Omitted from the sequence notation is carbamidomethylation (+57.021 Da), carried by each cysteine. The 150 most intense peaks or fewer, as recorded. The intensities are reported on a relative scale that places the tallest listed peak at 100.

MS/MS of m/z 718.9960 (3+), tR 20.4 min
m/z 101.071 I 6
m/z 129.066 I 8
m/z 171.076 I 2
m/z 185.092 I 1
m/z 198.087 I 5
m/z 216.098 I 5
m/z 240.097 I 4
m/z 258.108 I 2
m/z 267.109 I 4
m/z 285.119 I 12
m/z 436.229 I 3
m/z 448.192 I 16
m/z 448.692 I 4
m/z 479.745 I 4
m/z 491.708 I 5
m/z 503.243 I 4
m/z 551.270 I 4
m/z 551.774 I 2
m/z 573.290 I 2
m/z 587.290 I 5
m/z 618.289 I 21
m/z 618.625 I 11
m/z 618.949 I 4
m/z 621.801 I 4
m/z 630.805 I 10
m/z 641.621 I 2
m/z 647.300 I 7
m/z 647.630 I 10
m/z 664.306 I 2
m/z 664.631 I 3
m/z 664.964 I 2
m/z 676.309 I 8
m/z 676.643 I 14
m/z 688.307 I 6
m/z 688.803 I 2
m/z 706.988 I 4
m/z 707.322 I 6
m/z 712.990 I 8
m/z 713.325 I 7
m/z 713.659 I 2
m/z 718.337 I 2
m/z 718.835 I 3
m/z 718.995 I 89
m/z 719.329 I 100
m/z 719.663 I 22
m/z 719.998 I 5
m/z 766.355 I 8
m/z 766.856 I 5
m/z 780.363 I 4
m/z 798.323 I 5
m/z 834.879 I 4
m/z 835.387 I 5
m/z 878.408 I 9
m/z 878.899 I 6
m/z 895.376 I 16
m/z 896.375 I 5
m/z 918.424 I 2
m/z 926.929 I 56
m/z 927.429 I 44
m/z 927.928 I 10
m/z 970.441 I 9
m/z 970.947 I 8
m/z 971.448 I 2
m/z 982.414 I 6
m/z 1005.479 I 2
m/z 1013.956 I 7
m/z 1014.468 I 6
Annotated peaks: y5 = 551.270; y7 +SC = 798.323; y8 +P = 895.376; y8^2 = 448.192; y9 +S = 982.414; y9^2 = 491.708; y14^2 = 688.307; y15^2 +R = 766.355; y16^2 +H = 834.879; y17^2 +S = 878.408; y18^2 +P = 926.929; y19^2 +S = 970.441; y19^3 = 647.300; y20^2 +S = 1013.956; y20^3 = 676.309; b2 +GA = 129.066; b3 +S = 216.098; b8 = 780.363; b11 +PAG = 1005.479; b11^2 = 503.243; b13^2 +PA = 587.290; b14^2 +S = 630.805; y18-17^2 = 918.424; b3-18 = 198.087; b4-18 = 285.119; b14-18^2 = 621.801; a2 = 101.071; precursor-18^3 = 712.990; precursor^3 = 718.995; int(SP) = 185.092; y8^2 M+1 = 448.692; y19^3 M+1 = 647.630; y20^3 M+1 = 676.643; y14^2 M+1 = 688.803; precursor-18^3 M+1 = 713.325; precursor-18^3 M+2 = 713.659; precursor^3 M+1 = 719.329; precursor^3 M+2 = 719.663; precursor^3 M+3 = 719.998; y15^2 M+1 = 766.856; y16^2 M+1 = 835.387; y8 M+1 = 896.375; y18^2 M+1 = 927.429; y18^2 M+2 = 927.928; y19^2 M+1 = 970.947; y19^2 M+2 = 971.448
Suggested sequence: GASSPSHRPAGPASPSCTMSGR - firm, 99%
Precursor mass error: -1.5 ppm
Intensity explained: 86%
Bonds covered: 12 of 21
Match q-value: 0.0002

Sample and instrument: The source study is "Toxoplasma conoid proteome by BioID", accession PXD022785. Derived from Toxoplasma gondii RH. About 2 billion tachyzoites given 150 µM biotin for 24 h, lysed in RIPA, streptavidin magnetic bead enrichment, on-bead trypsin digestion, C18 desalting; nano-UPLC C18 30-min gradient, Q Exactive DDA top-20 HCD, positive mode. Conditions of this sample: strain: RH Δku80 TATi; material: tachyzoites; treatment: biotin; dose: 150 µM; time: 24 h; medium: ED1 medium in human foreskin fibroblasts; extract: streptavidin pulldown. The proteins had been digested by trypsin. The experiment used Q Exactive as its mass spectrometer.